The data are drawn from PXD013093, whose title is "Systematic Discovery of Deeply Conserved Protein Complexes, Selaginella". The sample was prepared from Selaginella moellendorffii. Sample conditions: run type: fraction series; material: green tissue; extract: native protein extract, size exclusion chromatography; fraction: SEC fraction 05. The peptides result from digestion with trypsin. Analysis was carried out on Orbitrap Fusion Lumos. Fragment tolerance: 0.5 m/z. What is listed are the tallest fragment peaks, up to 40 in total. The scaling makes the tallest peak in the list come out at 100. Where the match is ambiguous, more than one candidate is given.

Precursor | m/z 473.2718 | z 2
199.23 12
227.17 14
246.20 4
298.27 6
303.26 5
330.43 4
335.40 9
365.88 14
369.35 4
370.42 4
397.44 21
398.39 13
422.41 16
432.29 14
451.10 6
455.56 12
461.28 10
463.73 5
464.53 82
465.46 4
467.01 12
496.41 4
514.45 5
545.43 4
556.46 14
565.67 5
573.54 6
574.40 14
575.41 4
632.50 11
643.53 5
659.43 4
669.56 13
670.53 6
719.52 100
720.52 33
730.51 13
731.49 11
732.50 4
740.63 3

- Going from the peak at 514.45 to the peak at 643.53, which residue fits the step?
  Delta = 129.08; match: glutamate (E) (residue mass 129.04).

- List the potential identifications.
  LLSSIEGAR
Probability: 99%
Next best: nothing close

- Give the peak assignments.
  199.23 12 a2
227.17 14 b2
246.20 4 y2
298.27 6 ?
303.26 5 y3
330.43 4 ?
335.40 9 ?
365.88 14 ?
369.35 4 ?
370.42 4 ?
397.44 21 ?
398.39 13 ?
422.41 16 ?
432.29 14 y4
451.10 6 ?
455.56 12 ?
461.28 10 ?
463.73 5 ?
464.53 82 precursor-H2O++
465.46 4 ?
467.01 12 ?
496.41 4 b5-H2O
514.45 5 b5
545.43 4 y5
556.46 14 ?
565.67 5 ?
573.54 6 ?
574.40 14 ?
575.41 4 ?
632.50 11 y6
643.53 5 b6
659.43 4 ?
669.56 13 ?
670.53 6 ?
719.52 100 y7
720.52 33 y7 isotope
730.51 13 ?
731.49 11 ?
732.50 4 ?
740.63 3 ?

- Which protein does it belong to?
  AIG1-type G domain-containing protein (SELMODRAFT_182672, D8SU20), residues 105 to 113; it is shared, with other genes numbering 1.

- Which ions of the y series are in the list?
  y2, y3, y4, y5, y6 and y7.